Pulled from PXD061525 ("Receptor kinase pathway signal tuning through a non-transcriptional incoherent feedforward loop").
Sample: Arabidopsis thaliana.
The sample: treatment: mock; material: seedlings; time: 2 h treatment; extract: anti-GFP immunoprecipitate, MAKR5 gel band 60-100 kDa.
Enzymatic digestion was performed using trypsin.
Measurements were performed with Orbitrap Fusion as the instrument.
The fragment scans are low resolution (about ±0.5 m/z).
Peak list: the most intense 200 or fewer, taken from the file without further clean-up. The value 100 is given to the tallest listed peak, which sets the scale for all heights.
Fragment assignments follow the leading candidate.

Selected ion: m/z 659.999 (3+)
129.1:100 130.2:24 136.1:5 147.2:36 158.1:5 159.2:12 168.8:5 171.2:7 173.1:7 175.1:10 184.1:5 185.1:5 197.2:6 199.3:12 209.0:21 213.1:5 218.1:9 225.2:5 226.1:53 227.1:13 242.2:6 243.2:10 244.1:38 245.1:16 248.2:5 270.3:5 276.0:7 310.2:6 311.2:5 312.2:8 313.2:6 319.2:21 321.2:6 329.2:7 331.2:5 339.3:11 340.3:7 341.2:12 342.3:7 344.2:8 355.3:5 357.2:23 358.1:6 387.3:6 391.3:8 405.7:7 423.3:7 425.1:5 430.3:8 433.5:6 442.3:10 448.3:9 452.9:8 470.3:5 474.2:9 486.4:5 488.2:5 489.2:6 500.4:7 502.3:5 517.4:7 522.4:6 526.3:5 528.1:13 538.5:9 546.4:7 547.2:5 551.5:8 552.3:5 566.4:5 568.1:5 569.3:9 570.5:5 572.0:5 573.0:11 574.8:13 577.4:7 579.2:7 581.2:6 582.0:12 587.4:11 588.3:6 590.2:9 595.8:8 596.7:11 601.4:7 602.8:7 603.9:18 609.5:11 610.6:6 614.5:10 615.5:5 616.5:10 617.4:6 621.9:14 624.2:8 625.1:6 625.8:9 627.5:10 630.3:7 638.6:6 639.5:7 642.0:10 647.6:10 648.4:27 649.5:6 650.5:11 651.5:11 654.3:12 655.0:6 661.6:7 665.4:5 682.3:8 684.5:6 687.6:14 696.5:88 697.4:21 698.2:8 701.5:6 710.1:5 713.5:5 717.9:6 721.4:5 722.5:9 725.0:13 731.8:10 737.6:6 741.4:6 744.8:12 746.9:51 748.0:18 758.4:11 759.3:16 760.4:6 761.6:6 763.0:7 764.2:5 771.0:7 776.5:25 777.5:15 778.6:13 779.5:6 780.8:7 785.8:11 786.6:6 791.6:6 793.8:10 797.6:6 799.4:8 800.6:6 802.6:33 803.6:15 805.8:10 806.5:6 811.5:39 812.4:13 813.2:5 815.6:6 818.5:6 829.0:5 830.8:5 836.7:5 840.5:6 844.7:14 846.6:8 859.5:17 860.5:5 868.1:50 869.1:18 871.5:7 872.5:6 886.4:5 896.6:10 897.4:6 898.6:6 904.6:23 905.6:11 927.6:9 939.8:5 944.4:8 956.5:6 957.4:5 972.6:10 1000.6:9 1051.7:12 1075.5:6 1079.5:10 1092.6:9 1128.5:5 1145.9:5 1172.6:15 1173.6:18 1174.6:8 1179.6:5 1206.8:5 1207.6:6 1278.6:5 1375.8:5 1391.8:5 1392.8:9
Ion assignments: 147.2 is y1, 218.1 is y2, 319.2 is y3, 448.3 is y4, 577.4 is y5, 648.4 is y6, 776.5 is y7, 904.6 is y8, 452.9 is y8²⁺, 1051.7 is y9, 1179.6 is y10, 590.2 is y10²⁺, 1391.8 is y12, 696.5 is y12²⁺, 746.9 is y13²⁺, 811.5 is y14²⁺, 868.1 is y15²⁺, 621.9 is y16³⁺, 357.2 is b3, 486.4 is b4, 587.4 is b5, 684.5 is b6, 799.4 is b7, 927.6 is b8, 129.1 is y1-H2O, 430.3 is y4-H2O, 758.4 is y7-H2O, 802.6 is y14-H2O²⁺, 226.1 is b2-H2O, 339.3 is b3-H2O, 569.3 is b5-H2O, 244.1 is b2 or b4²⁺, 654.3 is p-H2O³⁺, 358.1 is b3+i, 649.5 is y6+i, 777.5 is y7+i, 905.6 is y8+i
Rank 1: DKIETPDQFKQAEETAK
Confidence in the match: firm
Alternative assignments: none
Modified residues: none; Calculated monoisotopic mass: 1976.9691 Da